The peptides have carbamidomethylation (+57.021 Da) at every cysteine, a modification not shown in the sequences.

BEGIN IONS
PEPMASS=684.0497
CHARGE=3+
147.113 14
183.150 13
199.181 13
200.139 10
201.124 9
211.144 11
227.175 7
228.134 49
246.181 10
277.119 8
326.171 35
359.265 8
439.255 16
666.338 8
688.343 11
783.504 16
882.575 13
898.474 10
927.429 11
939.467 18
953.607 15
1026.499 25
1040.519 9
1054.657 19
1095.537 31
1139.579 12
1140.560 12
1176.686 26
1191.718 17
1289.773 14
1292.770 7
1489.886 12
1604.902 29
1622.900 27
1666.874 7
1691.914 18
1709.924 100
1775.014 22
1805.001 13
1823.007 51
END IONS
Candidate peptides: {"GGILSCGLTHTAVVPLDLVK": 0.99}
Modifications: only the fixed ones | Chemical formula: C91H156N24O27S | Matched intensity: 69% | Backbone bonds with an ion: 12 of 19 | From protein: Phosphate carrier protein, mitochondrial (NEMVEDRAFT_v1g194342, A7SWV8) | Protein positions: 61-80 | Order not fixed by the main ion series: G1-I3, C6-L8, V14-D17
Fragment assignments:
- y16, 1709.924
- y17, 1823.007
- b3, 228.134
- PLD internal, 326.171
- y15-H2O, 1604.902
- y15, 1622.900
- y10, 1054.657
- y16-H2O, 1691.914
- y11, 1191.718
- y7, 783.504
- PLDL internal, 439.255
- y9, 953.607
- y1, 147.113
- y8, 882.575
- PL-CO internal, 183.150
- IL-CO internal, 199.181
- y17-H2O, 1805.001
- PL internal, 211.144
- y2, 246.181
- a3, 200.139
- LS internal, 201.124
- y3, 359.265
- IL internal, 227.175
- y12, 1292.770

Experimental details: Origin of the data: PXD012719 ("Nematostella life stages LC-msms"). The sample was prepared from Nematostella vectensis. Proteins were proteolysed with trypsin. The spectra were recorded on Q Exactive. Processing: isotope clusters collapsed and converted to charge 1; other peaks left as measured.